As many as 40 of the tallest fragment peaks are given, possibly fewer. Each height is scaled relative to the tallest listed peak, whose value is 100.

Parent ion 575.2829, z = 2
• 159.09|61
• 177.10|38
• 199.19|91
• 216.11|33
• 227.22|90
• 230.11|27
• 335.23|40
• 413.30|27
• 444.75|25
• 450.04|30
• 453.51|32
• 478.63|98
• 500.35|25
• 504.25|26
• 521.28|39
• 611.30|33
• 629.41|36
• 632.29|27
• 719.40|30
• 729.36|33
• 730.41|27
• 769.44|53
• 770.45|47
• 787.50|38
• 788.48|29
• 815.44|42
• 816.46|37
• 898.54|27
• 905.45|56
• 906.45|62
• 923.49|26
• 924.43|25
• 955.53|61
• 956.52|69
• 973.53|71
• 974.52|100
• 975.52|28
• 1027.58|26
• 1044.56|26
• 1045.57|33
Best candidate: LLWSEWTGAS
Posterior probability: 0.99
Calculated mass: 1148.5502 Da
Precursor error: +0.9 ppm
Backbone bonds with an ion: 7 of 9
Protein's organism: Homo sapiens
Precursor neutral mass: 1148.551 Da
Stretches of unproven order: T7-G8
Explained peaks:
a2 199.19
b2 227.22
b8 973.53
Imm-W 159.09
b8-H2O 955.53
b6 815.44
y4 335.23
y5 521.28
y2 177.10
b5 629.41
y7-H2O 719.40
y6-H2O 632.29
b3 413.30
b7-H2O 898.54
b9-NH3 1027.58
b9 1044.56
y8 923.49
b4 500.35

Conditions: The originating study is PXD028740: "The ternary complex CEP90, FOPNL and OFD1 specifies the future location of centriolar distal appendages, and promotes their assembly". Sample origin: Homo sapiens. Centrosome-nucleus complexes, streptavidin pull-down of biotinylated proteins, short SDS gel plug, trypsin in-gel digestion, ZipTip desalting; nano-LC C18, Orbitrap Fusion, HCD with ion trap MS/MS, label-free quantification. Sample details: strain: HEK293 Flp-In T-REx; material: centrosome-nucleus complexes; extract: streptavidin pull-down (BioID). enzyme=trypsin. MS/MS on Orbitrap Fusion, fragmentation by CID. MS2 resolution: low (0.5 m/z tolerance).